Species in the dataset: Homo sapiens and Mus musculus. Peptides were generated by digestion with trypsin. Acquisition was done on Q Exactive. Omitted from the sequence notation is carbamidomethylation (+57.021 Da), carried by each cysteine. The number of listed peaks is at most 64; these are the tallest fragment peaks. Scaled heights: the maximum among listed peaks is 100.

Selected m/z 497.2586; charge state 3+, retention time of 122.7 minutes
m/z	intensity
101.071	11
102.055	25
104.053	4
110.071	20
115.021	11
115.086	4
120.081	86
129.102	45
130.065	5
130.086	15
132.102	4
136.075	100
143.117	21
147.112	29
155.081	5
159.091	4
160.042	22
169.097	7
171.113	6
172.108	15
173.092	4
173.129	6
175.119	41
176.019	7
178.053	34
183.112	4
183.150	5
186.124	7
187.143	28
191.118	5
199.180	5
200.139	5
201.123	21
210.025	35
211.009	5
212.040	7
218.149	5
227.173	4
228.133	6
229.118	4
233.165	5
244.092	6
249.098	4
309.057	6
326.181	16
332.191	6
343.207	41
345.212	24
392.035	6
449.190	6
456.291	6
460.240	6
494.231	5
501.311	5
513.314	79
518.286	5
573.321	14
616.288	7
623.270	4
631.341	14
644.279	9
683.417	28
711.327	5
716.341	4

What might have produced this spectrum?
VTAENEYGIGLPAR
Match confidence: confident, 99%

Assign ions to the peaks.
136.075: immonium Y | 513.314: y5 | 175.119: y1 | 343.207: y3 | 683.417: y7 | 102.055: immonium E | 201.123: b2 | 326.181: y3-NH3 | 172.108: y3++ | 456.291: y4 | 228.133: int. GIG | 173.129: a2 | 183.112: b2-H2O